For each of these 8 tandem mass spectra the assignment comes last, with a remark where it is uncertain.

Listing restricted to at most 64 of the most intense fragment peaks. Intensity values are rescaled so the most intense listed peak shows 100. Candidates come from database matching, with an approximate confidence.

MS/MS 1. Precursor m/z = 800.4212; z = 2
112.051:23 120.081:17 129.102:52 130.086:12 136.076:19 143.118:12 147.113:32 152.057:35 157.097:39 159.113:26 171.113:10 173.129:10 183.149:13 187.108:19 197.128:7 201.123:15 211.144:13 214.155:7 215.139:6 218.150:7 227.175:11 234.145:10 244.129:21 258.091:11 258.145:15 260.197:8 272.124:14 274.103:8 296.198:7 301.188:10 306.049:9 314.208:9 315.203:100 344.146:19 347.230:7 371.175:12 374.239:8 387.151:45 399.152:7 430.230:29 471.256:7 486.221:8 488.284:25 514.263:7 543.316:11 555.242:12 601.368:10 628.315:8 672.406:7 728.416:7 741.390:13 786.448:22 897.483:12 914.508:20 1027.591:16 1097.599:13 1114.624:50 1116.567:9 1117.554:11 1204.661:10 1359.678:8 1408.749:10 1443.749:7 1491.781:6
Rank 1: [Acetyl]-IDDVSLQNAINNIK via the M+1 peak, probability 99%
Peak assignments:
112.051 23 unassigned
120.081 17 unassigned
129.102 52 y1-H2O
130.086 12 y1-NH3
136.076 19 unassigned
143.118 12 unassigned
147.113 32 y1
152.057 35 unassigned
157.097 39 unassigned
159.113 26 unassigned
171.113 10 unassigned
173.129 10 unassigned
183.149 13 unassigned
187.108 19 unassigned
197.128 7 unassigned
201.123 15 unassigned
211.144 13 unassigned
214.155 7 unassigned
215.139 6 unassigned
218.150 7 unassigned
227.175 11 unassigned
234.145 10 unassigned
244.129 21 unassigned
258.091 11 unassigned
258.145 15 unassigned
260.197 8 y2
272.124 14 unassigned
274.103 8 unassigned
296.198 7 unassigned
301.188 10 unassigned
306.049 9 unassigned
314.208 9 unassigned
315.203 100 unassigned
344.146 19 unassigned
347.230 7 unassigned
371.175 12 unassigned
374.239 8 y3
387.151 45 unassigned
399.152 7 unassigned
430.230 29 unassigned
471.256 7 y4-NH3
486.221 8 unassigned
488.284 25 y4
514.263 7 unassigned
543.316 11 unassigned
555.242 12 unassigned
601.368 10 y5
628.315 8 unassigned
672.406 7 y6
728.416 7 unassigned
741.390 13 unassigned
786.448 22 y7
897.483 12 y8-NH3
914.508 20 y8
1027.591 16 y9
1097.599 13 y10-NH3
1114.624 50 y10
1116.567 9 unassigned
1117.554 11 unassigned
1204.661 10 unassigned
1359.678 8 unassigned
1408.749 10 unassigned
1443.749 7 y13
1491.781 6 unassigned

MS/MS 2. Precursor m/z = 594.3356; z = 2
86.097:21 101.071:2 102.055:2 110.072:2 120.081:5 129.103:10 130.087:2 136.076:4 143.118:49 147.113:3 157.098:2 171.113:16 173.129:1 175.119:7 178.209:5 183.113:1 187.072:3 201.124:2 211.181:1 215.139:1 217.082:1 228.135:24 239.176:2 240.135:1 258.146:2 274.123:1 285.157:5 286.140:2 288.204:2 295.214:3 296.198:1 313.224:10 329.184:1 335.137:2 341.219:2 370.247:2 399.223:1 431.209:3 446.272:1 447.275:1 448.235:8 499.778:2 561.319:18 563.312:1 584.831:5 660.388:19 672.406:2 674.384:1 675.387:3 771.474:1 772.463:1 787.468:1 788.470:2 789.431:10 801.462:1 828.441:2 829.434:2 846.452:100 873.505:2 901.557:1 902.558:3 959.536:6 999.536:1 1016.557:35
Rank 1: GIGIGEVLC[Carbamidomethyl]IR via the M+1 peak, probability 99%
Peak assignments:
86.097 21 imm(L/I)
101.071 2 unassigned
102.055 2 imm(E)
110.072 2 unassigned
120.081 5 unassigned
129.103 10 unassigned
130.087 2 unassigned
136.076 4 unassigned
143.118 49 a2
147.113 3 unassigned
157.098 2 unassigned
171.113 16 b2
173.129 1 unassigned
175.119 7 y1
178.209 5 unassigned
183.113 1 unassigned
187.072 3 int. GE
201.124 2 unassigned
211.181 1 unassigned
215.139 1 unassigned
217.082 1 unassigned
228.135 24 b3
239.176 2 unassigned
240.135 1 unassigned
258.146 2 unassigned
274.123 1 int. LC[Carbamidomethyl]
285.157 5 unassigned
286.140 2 int. GEV
288.204 2 y2
295.214 3 unassigned
296.198 1 unassigned
313.224 10 a4
329.184 1 unassigned
335.137 2 unassigned
341.219 2 b4
370.247 2 unassigned
399.223 1 int. IGEV
431.209 3 y3-NH3
446.272 1 unassigned
447.275 1 unassigned
448.235 8 y3
499.778 2 y9-H2O^2+
561.319 18 y4
563.312 1 unassigned
584.831 5 parent-H2O^2+
660.388 19 y5
672.406 2 unassigned
674.384 1 unassigned
675.387 3 unassigned
771.474 1 unassigned
772.463 1 unassigned
787.468 1 unassigned
788.470 2 unassigned
789.431 10 y6
801.462 1 unassigned
828.441 2 y7-H2O
829.434 2 y7-H2O iso1
846.452 100 y7
873.505 2 unassigned
901.557 1 unassigned
902.558 3 unassigned
959.536 6 y8
999.536 1 y9-NH3
1016.557 35 y9

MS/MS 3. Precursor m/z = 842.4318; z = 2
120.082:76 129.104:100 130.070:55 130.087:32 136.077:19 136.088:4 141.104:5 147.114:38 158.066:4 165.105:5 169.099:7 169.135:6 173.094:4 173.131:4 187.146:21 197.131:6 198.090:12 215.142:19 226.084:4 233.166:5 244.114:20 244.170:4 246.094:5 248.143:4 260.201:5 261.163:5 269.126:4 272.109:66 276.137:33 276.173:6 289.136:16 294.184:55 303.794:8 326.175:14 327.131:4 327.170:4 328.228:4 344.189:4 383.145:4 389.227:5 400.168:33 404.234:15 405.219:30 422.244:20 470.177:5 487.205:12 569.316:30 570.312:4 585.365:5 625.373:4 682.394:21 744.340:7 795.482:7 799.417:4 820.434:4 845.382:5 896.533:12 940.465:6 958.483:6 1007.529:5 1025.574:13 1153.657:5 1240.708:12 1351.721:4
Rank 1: HYDNKELTLLKT[Phospho]K via the M+1 peak, probability 80% / HYDN[Deamidated]KELTLLKT[Phospho]K, probability 5% / something unlisted, probability 15%
A deamidated peptide is hard to tell from a heavier isotope of the unmodified one.
Peak assignments under the best match:
120.082 76 unassigned
129.104 100 y1-H2O
130.070 55 unassigned
130.087 32 y1-NH3
136.077 19 imm(Y)
136.088 4 unassigned
141.104 5 unassigned
147.114 38 y1
158.066 4 unassigned
165.105 5 unassigned
169.099 7 unassigned
169.135 6 unassigned
173.094 4 unassigned
173.131 4 unassigned
187.146 21 unassigned
197.131 6 unassigned
198.090 12 unassigned
215.142 19 unassigned
226.084 4 unassigned
233.166 5 unassigned
244.114 20 unassigned
244.170 4 unassigned
246.094 5 unassigned
248.143 4 unassigned
260.201 5 unassigned
261.163 5 unassigned
269.126 4 unassigned
272.109 66 unassigned
276.137 33 unassigned
276.173 6 unassigned
289.136 16 unassigned
294.184 55 unassigned
303.794 8 unassigned
326.175 14 unassigned
327.131 4 unassigned
327.170 4 unassigned
328.228 4 unassigned
344.189 4 unassigned
383.145 4 unassigned
389.227 5 unassigned
400.168 33 unassigned
404.234 15 unassigned
405.219 30 unassigned
422.244 20 unassigned
470.177 5 unassigned
487.205 12 unassigned
569.316 30 y4
570.312 4 y4 iso1
585.365 5 y10-H3PO4^2+
625.373 4 unassigned
682.394 21 y5
744.340 7 unassigned
795.482 7 unassigned
799.417 4 unassigned
820.434 4 unassigned
845.382 5 unassigned
896.533 12 y7
940.465 6 unassigned
958.483 6 unassigned
1007.529 5 unassigned
1025.574 13 y8
1153.657 5 y9
1240.708 12 unassigned
1351.721 4 unassigned

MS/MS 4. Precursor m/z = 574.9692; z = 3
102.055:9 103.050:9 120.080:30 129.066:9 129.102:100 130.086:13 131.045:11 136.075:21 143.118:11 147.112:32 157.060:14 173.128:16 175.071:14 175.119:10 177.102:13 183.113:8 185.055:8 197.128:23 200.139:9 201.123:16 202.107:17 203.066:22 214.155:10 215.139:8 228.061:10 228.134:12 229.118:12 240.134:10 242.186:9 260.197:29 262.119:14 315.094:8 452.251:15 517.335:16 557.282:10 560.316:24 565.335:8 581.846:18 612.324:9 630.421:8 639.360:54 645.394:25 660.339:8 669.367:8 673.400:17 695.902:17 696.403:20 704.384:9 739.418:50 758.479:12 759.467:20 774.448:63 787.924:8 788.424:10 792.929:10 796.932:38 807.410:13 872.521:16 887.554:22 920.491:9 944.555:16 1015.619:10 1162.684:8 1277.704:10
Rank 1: [Acetyl]-SDSIDFQKEIEKLK via the M+1 peak, probability 99%
Peak assignments:
102.055 9 a1
103.050 9 unassigned
120.080 30 imm(F)
129.066 9 unassigned
129.102 100 y1-H2O
130.086 13 y1-NH3
131.045 11 unassigned
136.075 21 unassigned
143.118 11 unassigned
147.112 32 y1
157.060 14 unassigned
173.128 16 unassigned
175.071 14 unassigned
175.119 10 unassigned
177.102 13 unassigned
183.113 8 unassigned
185.055 8 unassigned
197.128 23 unassigned
200.139 9 unassigned
201.123 16 unassigned
202.107 17 unassigned
203.066 22 unassigned
214.155 10 unassigned
215.139 8 unassigned
228.061 10 unassigned
228.134 12 unassigned
229.118 12 unassigned
240.134 10 unassigned
242.186 9 y2-H2O
260.197 29 y2
262.119 14 unassigned
315.094 8 unassigned
452.251 15 unassigned
517.335 16 y4
557.282 10 unassigned
560.316 24 unassigned
565.335 8 unassigned
581.846 18 y9^2+
612.324 9 unassigned
630.421 8 y5
639.360 54 y10^2+
645.394 25 unassigned
660.339 8 unassigned
669.367 8 unassigned
673.400 17 unassigned
695.902 17 y11^2+
696.403 20 y11^2+ iso1
704.384 9 unassigned
739.418 50 y12^2+
758.479 12 unassigned
759.467 20 y6
774.448 63 unassigned
787.924 8 y13-H2O^2+
788.424 10 y13-H2O^2+ iso1
792.929 10 unassigned
796.932 38 y13^2+
807.410 13 unassigned
872.521 16 unassigned
887.554 22 y7
920.491 9 unassigned
944.555 16 unassigned
1015.619 10 y8
1162.684 8 y9
1277.704 10 y10

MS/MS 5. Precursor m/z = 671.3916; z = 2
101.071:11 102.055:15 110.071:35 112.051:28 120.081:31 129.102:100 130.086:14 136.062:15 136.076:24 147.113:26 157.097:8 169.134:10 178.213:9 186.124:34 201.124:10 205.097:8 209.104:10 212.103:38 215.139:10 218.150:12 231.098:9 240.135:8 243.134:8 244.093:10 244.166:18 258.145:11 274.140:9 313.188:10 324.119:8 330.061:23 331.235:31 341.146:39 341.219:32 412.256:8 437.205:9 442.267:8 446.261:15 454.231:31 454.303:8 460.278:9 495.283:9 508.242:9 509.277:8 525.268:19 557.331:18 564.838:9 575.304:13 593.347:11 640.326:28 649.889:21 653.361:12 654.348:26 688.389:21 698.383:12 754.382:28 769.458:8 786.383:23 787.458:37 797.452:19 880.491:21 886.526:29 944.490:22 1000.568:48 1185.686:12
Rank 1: [Acetyl]-IGKNVVLEGLEK via the M+1 peak, probability 99%
Peak assignments:
101.071 11 unassigned
102.055 15 imm(E)
110.071 35 unassigned
112.051 28 unassigned
120.081 31 unassigned
129.102 100 y1-H2O
130.086 14 y1-NH3
136.062 15 unassigned
136.076 24 unassigned
147.113 26 y1
157.097 8 unassigned
169.134 10 unassigned
178.213 9 unassigned
186.124 34 unassigned
201.124 10 unassigned
205.097 8 unassigned
209.104 10 unassigned
212.103 38 unassigned
215.139 10 unassigned
218.150 12 unassigned
231.098 9 unassigned
240.135 8 unassigned
243.134 8 unassigned
244.093 10 unassigned
244.166 18 unassigned
258.145 11 y2-H2O
274.140 9 unassigned
313.188 10 int. NVV
324.119 8 unassigned
330.061 23 unassigned
331.235 31 unassigned
341.146 39 unassigned
341.219 32 b3
412.256 8 unassigned
437.205 9 unassigned
442.267 8 unassigned
446.261 15 y4
454.231 31 unassigned
454.303 8 unassigned
460.278 9 unassigned
495.283 9 unassigned
508.242 9 unassigned
509.277 8 unassigned
525.268 19 unassigned
557.331 18 unassigned
564.838 9 y10^2+
575.304 13 y5
593.347 11 y11^2+
640.326 28 unassigned
649.889 21 unassigned
653.361 12 unassigned
654.348 26 unassigned
688.389 21 y6
698.383 12 unassigned
754.382 28 unassigned
769.458 8 unassigned
786.383 23 unassigned
787.458 37 y7
797.452 19 unassigned
880.491 21 unassigned
886.526 29 y8
944.490 22 unassigned
1000.568 48 y9
1185.686 12 y11

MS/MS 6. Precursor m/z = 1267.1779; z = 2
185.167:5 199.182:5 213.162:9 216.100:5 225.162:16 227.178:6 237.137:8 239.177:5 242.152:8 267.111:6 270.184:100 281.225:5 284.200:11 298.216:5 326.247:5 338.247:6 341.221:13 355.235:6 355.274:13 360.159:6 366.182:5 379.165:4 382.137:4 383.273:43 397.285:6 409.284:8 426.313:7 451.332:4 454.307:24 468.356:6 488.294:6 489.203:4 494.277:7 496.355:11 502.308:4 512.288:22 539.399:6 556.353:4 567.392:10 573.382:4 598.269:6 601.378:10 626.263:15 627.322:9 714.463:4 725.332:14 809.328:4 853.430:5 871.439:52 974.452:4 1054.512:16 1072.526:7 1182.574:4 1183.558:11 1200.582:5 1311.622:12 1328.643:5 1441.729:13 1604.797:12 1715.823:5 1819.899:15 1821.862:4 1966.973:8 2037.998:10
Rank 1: no peptide assigned

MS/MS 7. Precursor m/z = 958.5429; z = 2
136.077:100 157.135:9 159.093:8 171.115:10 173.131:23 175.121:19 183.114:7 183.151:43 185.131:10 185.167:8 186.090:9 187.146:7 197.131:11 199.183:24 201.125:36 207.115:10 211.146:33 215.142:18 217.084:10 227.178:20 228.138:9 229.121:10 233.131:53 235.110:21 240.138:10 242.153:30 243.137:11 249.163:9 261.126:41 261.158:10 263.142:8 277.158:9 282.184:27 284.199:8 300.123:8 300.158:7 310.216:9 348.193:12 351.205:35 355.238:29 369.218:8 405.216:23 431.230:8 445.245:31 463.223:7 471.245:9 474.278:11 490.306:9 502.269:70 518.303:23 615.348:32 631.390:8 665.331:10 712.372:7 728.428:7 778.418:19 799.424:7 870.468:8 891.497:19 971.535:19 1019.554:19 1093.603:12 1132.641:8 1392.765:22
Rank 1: [Acetyl]-KLIFYKGFVYPLTER, probability 98%
Peak assignments:
136.077 100 imm(Y)
157.135 9 unassigned
159.093 8 unassigned
171.115 10 b1
173.131 23 unassigned
175.121 19 y1
183.114 7 unassigned
183.151 43 unassigned
185.131 10 unassigned
185.167 8 unassigned
186.090 9 unassigned
187.146 7 unassigned
197.131 11 unassigned
199.183 24 unassigned
201.125 36 unassigned
207.115 10 unassigned
211.146 33 unassigned
215.142 18 unassigned
217.084 10 unassigned
227.178 20 unassigned
228.138 9 unassigned
229.121 10 unassigned
233.131 53 unassigned
235.110 21 unassigned
240.138 10 unassigned
242.153 30 unassigned
243.137 11 unassigned
249.163 9 unassigned
261.126 41 unassigned
261.158 10 unassigned
263.142 8 unassigned
277.158 9 unassigned
282.184 27 unassigned
284.199 8 b2
300.123 8 unassigned
300.158 7 unassigned
310.216 9 unassigned
348.193 12 unassigned
351.205 35 unassigned
355.238 29 unassigned
369.218 8 unassigned
405.216 23 y3
431.230 8 unassigned
445.245 31 unassigned
463.223 7 unassigned
471.245 9 unassigned
474.278 11 unassigned
490.306 9 unassigned
502.269 70 unassigned
518.303 23 y4
615.348 32 y5
631.390 8 unassigned
665.331 10 unassigned
712.372 7 unassigned
728.428 7 unassigned
778.418 19 y6
799.424 7 unassigned
870.468 8 unassigned
891.497 19 unassigned
971.535 19 unassigned
1019.554 19 unassigned
1093.603 12 unassigned
1132.641 8 unassigned
1392.765 22 unassigned

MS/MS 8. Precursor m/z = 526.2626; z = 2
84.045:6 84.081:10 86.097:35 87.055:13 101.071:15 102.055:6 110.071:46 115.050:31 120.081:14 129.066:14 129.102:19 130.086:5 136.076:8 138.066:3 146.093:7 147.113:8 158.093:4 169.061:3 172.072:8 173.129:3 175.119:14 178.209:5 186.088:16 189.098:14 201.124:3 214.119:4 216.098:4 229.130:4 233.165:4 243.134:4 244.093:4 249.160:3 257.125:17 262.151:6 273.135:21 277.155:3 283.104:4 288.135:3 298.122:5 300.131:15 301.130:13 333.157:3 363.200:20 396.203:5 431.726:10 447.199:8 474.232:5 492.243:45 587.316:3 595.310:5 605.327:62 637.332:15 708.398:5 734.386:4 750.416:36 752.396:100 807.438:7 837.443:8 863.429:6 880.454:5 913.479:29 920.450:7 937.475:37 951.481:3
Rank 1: [Acetyl]-AGQFLETSR via the M+1 peak, probability 90%
Peak assignments:
84.045 6 imm(E-H2O)
84.081 10 unassigned
86.097 35 imm(L/I)
87.055 13 unassigned
101.071 15 imm(Q)
102.055 6 imm(E)
110.071 46 unassigned
115.050 31 unassigned
120.081 14 imm(F)
129.066 14 unassigned
129.102 19 unassigned
130.086 5 unassigned
136.076 8 unassigned
138.066 3 unassigned
146.093 7 unassigned
147.113 8 unassigned
158.093 4 y1-NH3
169.061 3 unassigned
172.072 8 unassigned
173.129 3 unassigned
175.119 14 y1
178.209 5 unassigned
186.088 16 int. GQ
189.098 14 unassigned
201.124 3 unassigned
214.119 4 unassigned
216.098 4 unassigned
229.130 4 unassigned
233.165 4 unassigned
243.134 4 int. LE
244.093 4 unassigned
249.160 3 unassigned
257.125 17 unassigned
262.151 6 y2
273.135 21 unassigned
277.155 3 unassigned
283.104 4 unassigned
288.135 3 unassigned
298.122 5 unassigned
300.131 15 unassigned
301.130 13 unassigned
333.157 3 int. GQF
363.200 20 y3
396.203 5 unassigned
431.726 10 y7-H2O^2+
447.199 8 unassigned
474.232 5 y4-H2O
492.243 45 y4
587.316 3 y5-H2O
595.310 5 unassigned
605.327 62 y5
637.332 15 unassigned
708.398 5 unassigned
734.386 4 y6-H2O
750.416 36 unassigned
752.396 100 y6
807.438 7 unassigned
837.443 8 unassigned
863.429 6 y7-NH3
880.454 5 y7
913.479 29 unassigned
920.450 7 y8-NH3
937.475 37 y8
951.481 3 unassigned

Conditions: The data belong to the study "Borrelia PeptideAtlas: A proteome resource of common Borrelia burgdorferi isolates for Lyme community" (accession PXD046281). The sample analysed here came from Borreliella burgdorferi.